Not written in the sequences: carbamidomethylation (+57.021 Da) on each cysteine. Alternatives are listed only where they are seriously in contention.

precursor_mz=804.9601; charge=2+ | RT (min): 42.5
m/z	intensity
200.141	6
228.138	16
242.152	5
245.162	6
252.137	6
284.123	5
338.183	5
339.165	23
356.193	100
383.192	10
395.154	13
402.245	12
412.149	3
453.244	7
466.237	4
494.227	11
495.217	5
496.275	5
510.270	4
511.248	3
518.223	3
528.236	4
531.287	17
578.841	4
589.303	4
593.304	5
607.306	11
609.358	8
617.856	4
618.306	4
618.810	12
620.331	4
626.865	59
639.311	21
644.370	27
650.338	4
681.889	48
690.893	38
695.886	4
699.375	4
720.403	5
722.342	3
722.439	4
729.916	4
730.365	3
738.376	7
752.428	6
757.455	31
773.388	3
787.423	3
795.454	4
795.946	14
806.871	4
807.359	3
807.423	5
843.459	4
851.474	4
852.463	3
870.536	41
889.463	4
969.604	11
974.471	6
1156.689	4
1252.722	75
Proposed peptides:
1. NLQPGEVLLLENLR picked at isotope +1 - probable, 90%
Modifications: none | Theoretical neutral mass: 1606.9043 Da | Share of listed intensity explained: 74% | Bond coverage: 10 of 13 | Neutral mass: 1607.906 Da (M+1 peak) | Order not fixed by the main ion series: N1-L2, N12-R14
Marked peaks:
b3	356.19
y11	1252.72
y11++	626.87
y12-H2O++	681.89
y7	870.54
y12++	690.89
y6	757.46
y5	644.37
b3-NH3	339.17
b6	639.31
y4	531.29
precursor-NH3++	795.95
y3	402.25
y8	969.60
internal-PGEV	383.19
internal-PGEVLL	609.36
b7	738.38
b4	453.24
a2	200.14
internal-PGEVL	496.28
b3-H2O	338.18
internal-PGE	284.12
b5	510.27
y11-H2O++	617.86
precursor-H2O++	795.45

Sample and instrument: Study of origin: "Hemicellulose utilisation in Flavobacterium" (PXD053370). Material from Flavobacterium sp. F52 was analysed. The sample: strain: DSM2064 (UW101); material: whole cells; medium: minimal A medium with xyloglucan. Digestion: trypsin. MS/MS acquired on Orbitrap Fusion.